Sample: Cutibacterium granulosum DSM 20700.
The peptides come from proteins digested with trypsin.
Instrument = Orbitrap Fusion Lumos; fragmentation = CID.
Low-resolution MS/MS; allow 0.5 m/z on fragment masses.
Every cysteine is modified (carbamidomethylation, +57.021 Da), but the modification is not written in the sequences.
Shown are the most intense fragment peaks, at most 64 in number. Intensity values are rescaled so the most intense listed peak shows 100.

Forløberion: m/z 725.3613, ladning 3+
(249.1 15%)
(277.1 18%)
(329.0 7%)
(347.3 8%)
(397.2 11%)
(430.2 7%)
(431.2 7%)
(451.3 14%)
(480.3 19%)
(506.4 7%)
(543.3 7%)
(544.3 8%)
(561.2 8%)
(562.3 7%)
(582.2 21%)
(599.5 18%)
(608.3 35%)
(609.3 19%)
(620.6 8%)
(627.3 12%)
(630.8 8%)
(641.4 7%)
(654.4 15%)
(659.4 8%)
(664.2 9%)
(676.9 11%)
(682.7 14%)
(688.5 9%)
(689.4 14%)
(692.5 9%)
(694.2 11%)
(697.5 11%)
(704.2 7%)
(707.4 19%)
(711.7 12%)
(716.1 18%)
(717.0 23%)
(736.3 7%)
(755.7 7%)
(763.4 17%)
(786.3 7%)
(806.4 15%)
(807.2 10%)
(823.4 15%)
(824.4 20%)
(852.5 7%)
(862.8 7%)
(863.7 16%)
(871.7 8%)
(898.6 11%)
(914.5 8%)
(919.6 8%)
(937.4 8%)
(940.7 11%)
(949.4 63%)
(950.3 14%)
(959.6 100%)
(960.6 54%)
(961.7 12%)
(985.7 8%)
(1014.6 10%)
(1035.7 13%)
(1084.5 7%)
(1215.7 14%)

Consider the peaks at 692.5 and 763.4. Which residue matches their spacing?
It works out to 70.9, which fits alanine (A) (residue mass 71.0).

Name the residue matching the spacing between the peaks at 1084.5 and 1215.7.
Measured gap 131.2 versus residue mass 131.0: a match to methionine (M).

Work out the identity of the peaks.
506.4 y4+, 692.5 y6+, 763.4 y7+, 959.6 y9+, 480.3 y9++, 824.4 y15++, 937.4 y17++, 985.7 y18++, 430.2 b4+, 823.4 b8+, 1084.5 b10+, 1215.7 b11+, 608.3 b11++, 1014.6 b19++, 599.5 b11-H2O++, 697.5 b13-H2O++, 806.4 b15++ or b8-NH3+, 960.6 y9+ isotope

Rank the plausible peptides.
GFPKPQPACTMPVAEGM(ox)IVK
Match confidence: 0.90

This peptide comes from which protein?
NADH-quinone oxidoreductase subunit G (H641_05908, U1GHT9), residues 73 to 92.

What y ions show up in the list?
y4, y6, y7, y9, y15, y17 and y18.